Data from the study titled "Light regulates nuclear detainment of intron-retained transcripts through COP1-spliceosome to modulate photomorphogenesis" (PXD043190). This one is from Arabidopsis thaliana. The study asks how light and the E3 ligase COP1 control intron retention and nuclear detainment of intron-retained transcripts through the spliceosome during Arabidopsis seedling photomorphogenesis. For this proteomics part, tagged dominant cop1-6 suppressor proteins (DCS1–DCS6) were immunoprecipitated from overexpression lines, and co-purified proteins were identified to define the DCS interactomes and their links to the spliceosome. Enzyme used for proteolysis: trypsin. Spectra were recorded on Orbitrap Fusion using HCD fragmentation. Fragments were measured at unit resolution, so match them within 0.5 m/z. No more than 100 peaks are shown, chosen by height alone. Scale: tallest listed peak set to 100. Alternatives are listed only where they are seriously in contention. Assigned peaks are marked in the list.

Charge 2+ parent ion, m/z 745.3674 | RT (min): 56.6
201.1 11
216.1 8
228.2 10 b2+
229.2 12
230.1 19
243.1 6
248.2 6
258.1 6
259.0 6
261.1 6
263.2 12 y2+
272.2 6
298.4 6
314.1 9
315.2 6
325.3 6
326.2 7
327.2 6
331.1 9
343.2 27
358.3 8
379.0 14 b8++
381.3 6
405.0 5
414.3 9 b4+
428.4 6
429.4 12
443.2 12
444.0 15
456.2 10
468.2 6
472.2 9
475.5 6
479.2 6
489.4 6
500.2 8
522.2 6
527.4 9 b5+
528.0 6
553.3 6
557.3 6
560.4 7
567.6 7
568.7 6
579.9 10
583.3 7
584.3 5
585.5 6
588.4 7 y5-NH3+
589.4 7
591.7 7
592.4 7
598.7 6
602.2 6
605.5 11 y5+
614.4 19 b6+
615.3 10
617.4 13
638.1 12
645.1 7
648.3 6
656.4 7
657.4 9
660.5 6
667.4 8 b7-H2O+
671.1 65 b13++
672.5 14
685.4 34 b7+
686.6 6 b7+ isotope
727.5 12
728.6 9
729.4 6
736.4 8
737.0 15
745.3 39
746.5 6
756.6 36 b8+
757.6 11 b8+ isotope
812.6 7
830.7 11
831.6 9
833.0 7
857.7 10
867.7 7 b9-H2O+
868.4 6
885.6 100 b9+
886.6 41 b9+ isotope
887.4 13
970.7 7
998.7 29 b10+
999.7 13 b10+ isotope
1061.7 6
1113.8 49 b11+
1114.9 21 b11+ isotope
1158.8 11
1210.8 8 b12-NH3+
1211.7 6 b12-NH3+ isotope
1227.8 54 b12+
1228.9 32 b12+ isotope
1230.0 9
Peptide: RAGELSAAEIDNLM, probability 99%
PTMs: none; Formula: C61H104N18O23S; Theoretical neutral mass: 1488.7242 Da; Precursor error: -2.7 ppm; Share of listed intensity explained: 48%; Backbone bonds with an ion: 11 of 13; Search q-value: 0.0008; Order taken from the database: R1-A2, G3-E4